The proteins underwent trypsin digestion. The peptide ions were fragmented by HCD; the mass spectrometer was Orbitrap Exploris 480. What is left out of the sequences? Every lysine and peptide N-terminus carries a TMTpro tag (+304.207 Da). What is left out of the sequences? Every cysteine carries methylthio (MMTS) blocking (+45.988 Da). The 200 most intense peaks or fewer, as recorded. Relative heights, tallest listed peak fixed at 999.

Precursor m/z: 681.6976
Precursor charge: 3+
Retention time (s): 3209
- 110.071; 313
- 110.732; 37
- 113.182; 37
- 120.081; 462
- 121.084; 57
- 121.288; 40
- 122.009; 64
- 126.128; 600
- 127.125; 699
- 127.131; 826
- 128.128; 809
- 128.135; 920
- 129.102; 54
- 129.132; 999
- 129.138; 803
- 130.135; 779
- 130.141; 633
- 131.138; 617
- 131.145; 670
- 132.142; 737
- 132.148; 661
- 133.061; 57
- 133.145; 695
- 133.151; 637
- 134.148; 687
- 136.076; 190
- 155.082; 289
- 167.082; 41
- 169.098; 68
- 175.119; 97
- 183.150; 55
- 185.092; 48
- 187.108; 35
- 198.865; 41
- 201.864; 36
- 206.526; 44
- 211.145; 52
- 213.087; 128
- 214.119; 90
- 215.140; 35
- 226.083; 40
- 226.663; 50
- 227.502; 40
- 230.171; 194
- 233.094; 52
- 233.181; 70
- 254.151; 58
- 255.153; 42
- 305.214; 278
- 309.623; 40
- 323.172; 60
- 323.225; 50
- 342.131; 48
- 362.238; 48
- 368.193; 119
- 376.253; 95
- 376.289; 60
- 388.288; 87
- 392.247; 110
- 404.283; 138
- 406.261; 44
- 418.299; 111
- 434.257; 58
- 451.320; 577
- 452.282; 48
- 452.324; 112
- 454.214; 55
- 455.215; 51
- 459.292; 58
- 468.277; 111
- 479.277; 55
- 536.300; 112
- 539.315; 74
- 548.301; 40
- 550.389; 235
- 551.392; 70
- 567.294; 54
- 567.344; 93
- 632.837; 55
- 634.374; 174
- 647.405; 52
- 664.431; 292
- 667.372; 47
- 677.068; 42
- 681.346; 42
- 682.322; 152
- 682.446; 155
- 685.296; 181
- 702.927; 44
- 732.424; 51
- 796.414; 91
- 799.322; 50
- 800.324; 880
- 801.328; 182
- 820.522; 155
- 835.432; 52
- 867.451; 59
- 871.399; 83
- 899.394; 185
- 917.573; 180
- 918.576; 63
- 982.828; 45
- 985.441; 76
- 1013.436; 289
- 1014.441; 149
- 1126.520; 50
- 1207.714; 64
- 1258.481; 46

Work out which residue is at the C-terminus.
The residue is lysine (K).

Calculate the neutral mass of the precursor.
Using (m/z − 1.00728) × 3, the mass is 2042.071 Da.

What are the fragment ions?
451.320 y1 | 550.389 y2 | 664.431 y3 | 820.522 y5 | 917.573 y6 | 459.292 y6++ | 392.247 b1 | 479.277 b2 | 536.300 b3 | 685.296 b4 | 800.324 b5 | 899.394 b6 | 1013.436 b7 | 1126.520 b8 | 647.405 y3-NH3 | 871.399 a6 | 985.441 a7 | 254.151 internal-PGV | 368.193 internal-PGVN | 305.214 cleaved tag | 126.128 reporter | 127.125 reporter | 127.131 reporter | 128.128 reporter | 128.135 reporter | 129.132 reporter | 129.138 reporter | 130.135 reporter | 130.141 reporter | 131.138 reporter | 131.145 reporter | 132.142 reporter | 132.148 reporter | 133.145 reporter | 133.151 reporter | 134.148 reporter | 452.324 y1 13C | 551.392 y2 13C | 801.328 b5 13C | 918.576 y6 13C | 1014.441 b7 13C

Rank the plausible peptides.
  SSGCDVNLPGVNVK - 0.99